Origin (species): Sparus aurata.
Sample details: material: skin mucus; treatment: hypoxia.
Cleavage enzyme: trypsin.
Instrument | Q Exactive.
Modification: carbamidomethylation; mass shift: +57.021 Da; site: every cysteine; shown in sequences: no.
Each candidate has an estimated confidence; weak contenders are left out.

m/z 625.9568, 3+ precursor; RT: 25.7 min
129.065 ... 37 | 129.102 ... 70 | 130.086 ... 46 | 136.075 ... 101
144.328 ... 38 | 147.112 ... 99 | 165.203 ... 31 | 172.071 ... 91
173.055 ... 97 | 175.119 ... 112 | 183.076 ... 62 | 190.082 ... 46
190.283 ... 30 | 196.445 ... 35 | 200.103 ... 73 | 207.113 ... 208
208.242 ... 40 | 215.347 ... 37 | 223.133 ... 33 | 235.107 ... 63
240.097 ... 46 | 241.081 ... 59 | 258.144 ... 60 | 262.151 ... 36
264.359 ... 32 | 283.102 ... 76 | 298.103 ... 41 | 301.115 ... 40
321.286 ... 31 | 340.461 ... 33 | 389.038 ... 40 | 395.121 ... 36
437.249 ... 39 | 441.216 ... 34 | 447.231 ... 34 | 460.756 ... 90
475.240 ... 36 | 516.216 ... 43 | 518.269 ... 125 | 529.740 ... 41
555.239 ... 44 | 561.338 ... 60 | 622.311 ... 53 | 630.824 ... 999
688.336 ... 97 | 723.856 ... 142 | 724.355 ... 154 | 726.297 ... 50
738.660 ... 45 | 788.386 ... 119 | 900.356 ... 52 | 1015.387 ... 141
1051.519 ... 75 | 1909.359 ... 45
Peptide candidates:
- DGQEADPQDNNRVVYR | 99%
Formula: C76H118N26O30
Calculated monoisotopic mass: 1874.8507 Da
Precursor error: -1.1 ppm
Share of listed intensity explained: 48%
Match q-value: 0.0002
Protein match: Leukotriene A(4) hydrolase (LTA4H, A0A671UCF5)
Residues: 173-188
Species: Sparus aurata
Stretches of unproven order: D1-G2, P7-Q8, N10-V13, V14-Y15
Assigned peaks: 136.075 is immonium Y, 173.055 is b2, 175.119 is y1, 283.102 is b3-H2O, 301.115 is b3, 437.249 is y3, 460.756 is y7(2+), 518.269 is y8(2+), 622.311 is y10-NH3(2+), 630.824 is y10(2+), 688.336 is y11(2+), 723.856 is y12(2+), 724.355 is y12(2+)+i